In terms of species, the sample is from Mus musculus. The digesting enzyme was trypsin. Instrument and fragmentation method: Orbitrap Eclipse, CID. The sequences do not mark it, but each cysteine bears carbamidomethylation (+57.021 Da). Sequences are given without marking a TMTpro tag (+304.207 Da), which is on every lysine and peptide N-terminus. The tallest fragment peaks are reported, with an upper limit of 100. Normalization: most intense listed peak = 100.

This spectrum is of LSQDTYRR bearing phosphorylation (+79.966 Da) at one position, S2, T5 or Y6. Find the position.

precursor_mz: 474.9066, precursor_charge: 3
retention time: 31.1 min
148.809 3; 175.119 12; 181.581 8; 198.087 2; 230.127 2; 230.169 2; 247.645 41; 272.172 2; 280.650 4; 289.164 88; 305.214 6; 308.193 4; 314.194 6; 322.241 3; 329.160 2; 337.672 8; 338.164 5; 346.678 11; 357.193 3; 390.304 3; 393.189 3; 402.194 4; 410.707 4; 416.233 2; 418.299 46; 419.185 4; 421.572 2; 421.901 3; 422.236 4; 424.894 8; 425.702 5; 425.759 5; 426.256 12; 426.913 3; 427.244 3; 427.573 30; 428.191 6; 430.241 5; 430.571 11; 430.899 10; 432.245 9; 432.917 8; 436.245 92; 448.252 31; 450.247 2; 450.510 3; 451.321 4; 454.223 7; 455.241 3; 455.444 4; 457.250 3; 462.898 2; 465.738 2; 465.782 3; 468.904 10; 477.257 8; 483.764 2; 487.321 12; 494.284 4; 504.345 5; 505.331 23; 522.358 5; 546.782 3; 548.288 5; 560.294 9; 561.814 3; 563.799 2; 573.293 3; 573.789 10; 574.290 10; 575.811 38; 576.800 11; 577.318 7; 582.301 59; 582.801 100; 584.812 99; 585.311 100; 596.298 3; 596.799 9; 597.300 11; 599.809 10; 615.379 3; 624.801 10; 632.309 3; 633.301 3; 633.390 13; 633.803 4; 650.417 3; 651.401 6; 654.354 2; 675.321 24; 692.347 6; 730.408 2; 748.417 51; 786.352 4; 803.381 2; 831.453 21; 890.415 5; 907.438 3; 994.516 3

A fit to y3 2+ at 247.645 and y3 at 494.284 is obtained with T5 and not with Y6. ion(s): b2 at 505.331, b3 at 633.390 and b4 at 748.417 | fits: T5 | does not fit: S2. With the modification at T5, the peptide reads LSQDT[Phospho]YRR.

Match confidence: confident
Peak labels: {"175.119": "y1", "247.645": "y3 2+", "289.164": "y4-H3PO4 2+", "305.214": "intact tag", "314.194": "y2-NH3", "346.678": "y5-H3PO4 2+", "390.304": "a1", "410.707": "y6-H3PO4 2+", "418.299": "b1", "454.223": "y7-H3PO4 2+", "468.904": "prec-H2O 3+", "477.257": "y3-NH3", "487.321": "b2-H2O", "494.284": "y3", "505.331": "b2", "575.811": "b7-H3PO4 2+", "577.318": "y4-H3PO4", "615.379": "b3-H2O", "624.801": "b7 2+", "633.390": "b3", "692.347": "y5-H3PO4", "730.408": "b4-H2O", "748.417": "b4", "831.453": "b5-H3PO4", "907.438": "y7-H3PO4", "994.516": "b6-H3PO4"}